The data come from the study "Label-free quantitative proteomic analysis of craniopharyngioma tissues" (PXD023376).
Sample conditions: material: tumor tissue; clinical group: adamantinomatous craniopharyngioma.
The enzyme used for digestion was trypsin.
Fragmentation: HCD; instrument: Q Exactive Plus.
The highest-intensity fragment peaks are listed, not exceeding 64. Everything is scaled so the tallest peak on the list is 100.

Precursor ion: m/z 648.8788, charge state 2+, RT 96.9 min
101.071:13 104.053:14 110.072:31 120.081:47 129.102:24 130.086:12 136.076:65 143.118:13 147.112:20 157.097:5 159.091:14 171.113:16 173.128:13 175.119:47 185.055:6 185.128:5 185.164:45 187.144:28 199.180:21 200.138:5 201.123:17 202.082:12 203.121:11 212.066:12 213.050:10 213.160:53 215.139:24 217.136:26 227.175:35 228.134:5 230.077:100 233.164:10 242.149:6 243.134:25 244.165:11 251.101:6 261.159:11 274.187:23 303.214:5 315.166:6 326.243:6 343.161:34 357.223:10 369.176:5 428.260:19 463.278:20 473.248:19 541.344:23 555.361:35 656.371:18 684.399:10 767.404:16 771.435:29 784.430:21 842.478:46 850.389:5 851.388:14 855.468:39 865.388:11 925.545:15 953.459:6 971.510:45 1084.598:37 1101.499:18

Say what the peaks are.
175.12 [y1], 555.36 [y5], 684.40 [y6], 771.44 [y7], 842.48 [y8], 971.51 [y9], 1084.60 [y10], 213.16 [b2], 326.24 [b3], 185.16 [a2]

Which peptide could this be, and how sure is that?
1) VLLEASEPVALR	0.99

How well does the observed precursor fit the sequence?
Calculated m/z: 648.8797; error: -1.4 ppm.

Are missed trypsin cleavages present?
Missed cleavages: none.